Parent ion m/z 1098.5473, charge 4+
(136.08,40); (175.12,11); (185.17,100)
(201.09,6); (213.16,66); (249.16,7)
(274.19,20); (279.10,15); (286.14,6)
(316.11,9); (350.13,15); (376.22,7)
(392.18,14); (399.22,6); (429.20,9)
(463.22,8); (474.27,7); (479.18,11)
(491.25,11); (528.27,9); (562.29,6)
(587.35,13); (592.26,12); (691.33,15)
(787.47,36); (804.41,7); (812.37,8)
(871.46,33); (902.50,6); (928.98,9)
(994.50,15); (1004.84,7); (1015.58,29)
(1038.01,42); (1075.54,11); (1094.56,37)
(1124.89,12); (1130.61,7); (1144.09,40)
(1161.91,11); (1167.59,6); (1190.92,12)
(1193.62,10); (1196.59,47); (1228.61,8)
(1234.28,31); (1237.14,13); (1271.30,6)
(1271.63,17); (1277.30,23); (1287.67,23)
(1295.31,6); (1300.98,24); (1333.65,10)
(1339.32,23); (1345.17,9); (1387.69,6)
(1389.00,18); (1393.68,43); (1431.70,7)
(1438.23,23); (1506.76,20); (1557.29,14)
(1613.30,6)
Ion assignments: y1 +R = 175.12 | y2 +V = 274.19 | y4 +AE = 474.27 | y5 +I = 587.35 | y7 +SI = 787.47 | y8 +D = 902.50 | y9 +L = 1015.58 | y10 +D = 1130.61 | y15(2+) = 871.46 | y16(2+) +D = 928.98 | y17(2+) +M = 994.50 | y18(2+) +S = 1038.01 | y19(2+) +L = 1094.56 | y20(2+) +V = 1144.09 | y21(2+) +V = 1193.62 | y22(2+) +S = 1237.14 | y23(2+) +T = 1287.67 | y24(2+) +D = 1345.17 | y26(2+) +VS = 1438.23 | y27(2+) +H = 1506.76 | y27(3+) = 1004.84 | y28(2+) +T = 1557.29 | y30(3+) +MQ = 1124.89 | y31(3+) +Q = 1167.59 | y32(3+) +S = 1196.59 | y33(3+) +L = 1234.28 | y34(3+) +E = 1277.30 | y35(3+) +A = 1300.98 | y36(3+) +D = 1339.32 | y37(3+) +Y = 1393.68 | b2 +VL = 213.16 | b3 +Y = 376.22 | b4 +D = 491.25 | b5 +A = 562.29 | b6 +E = 691.33 | b7 +L = 804.41 | a2 = 185.17 | int. AE = 201.09 | int. YD = 279.10 | int. DAE = 316.11 | int. YDA = 350.13 | int. LYD = 392.18 | int. DAEL = 429.20 | int. LYDA = 463.22 | int. YDAE = 479.18 | imm. Y = 136.08
Call: VLYDAELSQMQTHVSDTSVVLSMDNNRNLDLDSIIAEVR
P(correct): 99%
Molecular formula: C185H304N52O67S2; Theoretical neutral mass: 4390.1421 Da; Precursor mass error: +4.1 ppm; Intensity explained: 85%; Bonds covered: 29 of 38; Species: Homo sapiens; Residues the ladder does not order: V1-L2, M10-Q11, V14-S15, N25-L29, S33-I34, A36-E37

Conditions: Material from Homo sapiens was analysed. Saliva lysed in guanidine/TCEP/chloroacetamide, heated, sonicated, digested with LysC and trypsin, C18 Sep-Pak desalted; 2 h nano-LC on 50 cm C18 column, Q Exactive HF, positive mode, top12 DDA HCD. The sample: material: stimulated saliva; extract: LysC and trypsin digest; method: nano-LC C18 reversed phase, Q Exactive HF, top12 DDA HCD. For digestion, trypsin was used. For these spectra the fragmentation method was HCD.